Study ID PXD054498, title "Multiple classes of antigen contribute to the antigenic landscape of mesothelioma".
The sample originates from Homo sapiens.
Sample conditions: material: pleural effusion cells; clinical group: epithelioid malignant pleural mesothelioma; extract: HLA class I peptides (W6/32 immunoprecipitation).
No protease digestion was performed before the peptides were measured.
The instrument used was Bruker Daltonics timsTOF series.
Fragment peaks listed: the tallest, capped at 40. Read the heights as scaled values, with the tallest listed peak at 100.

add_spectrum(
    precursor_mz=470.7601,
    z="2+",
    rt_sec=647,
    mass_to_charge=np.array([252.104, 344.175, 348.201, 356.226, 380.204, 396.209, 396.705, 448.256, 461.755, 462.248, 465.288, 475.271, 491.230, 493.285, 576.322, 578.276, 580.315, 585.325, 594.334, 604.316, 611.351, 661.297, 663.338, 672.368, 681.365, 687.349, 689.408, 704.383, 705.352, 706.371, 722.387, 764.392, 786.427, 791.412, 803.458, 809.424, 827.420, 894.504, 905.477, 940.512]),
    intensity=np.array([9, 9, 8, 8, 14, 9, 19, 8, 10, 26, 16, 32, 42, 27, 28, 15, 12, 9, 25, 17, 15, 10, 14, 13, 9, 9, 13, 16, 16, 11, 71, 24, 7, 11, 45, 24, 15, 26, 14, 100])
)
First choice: HNKITQSL (99%)
PTMs: none | Bond coverage: 7 of 7 | Protein: Cytoplasmic FMR1-interacting protein 1 (CYFIP1, Q7L576) | Position in protein: 217-224 | Protein's organism: Homo sapiens
Peak annotations:
ion	m/z
y6	689.408
y7	803.458
b2	252.104
b3	380.204
b4	493.285
b5	594.334
b6	722.387
b7	809.424
y6-NH3	672.368
y7-NH3	786.427
b4-H2O	475.271
b5-H2O	576.322
b6-H2O	704.383
b6-NH3	705.352
b7-H2O	791.412
b7-H2O++	396.209
b7-NH3++	396.705
a4	465.288
parent-H2O++	461.755
parent-NH3++	462.248
parent	940.512
int(NKI)	356.226